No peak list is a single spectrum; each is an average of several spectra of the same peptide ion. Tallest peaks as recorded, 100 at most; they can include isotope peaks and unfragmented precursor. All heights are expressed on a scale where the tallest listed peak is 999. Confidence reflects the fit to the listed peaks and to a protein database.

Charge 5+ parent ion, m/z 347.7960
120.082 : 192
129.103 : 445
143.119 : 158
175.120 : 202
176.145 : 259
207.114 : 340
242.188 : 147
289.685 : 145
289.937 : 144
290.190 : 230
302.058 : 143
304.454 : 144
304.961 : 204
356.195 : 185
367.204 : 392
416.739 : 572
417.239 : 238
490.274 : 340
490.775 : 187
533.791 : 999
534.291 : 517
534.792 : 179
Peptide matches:
* KLQEAVSFVHQHRR	90%
Formula: C76H123N27O20 | Theoretical neutral mass: 1733.9438 Da | Matched intensity: 65%
Annotation:
y8++ 533.791
y6++ 416.739
y8++ M+1 534.291
y5++ 367.204
y7++ 490.274
y6++ M+1 417.239
y1 175.120
F immonium 120.082
y7++ M+1 490.775
y8+++ 356.195
y8++ M+2 534.792
b2 242.188

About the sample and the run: Organism of origin: Escherichia coli. Fragmentation | HCD.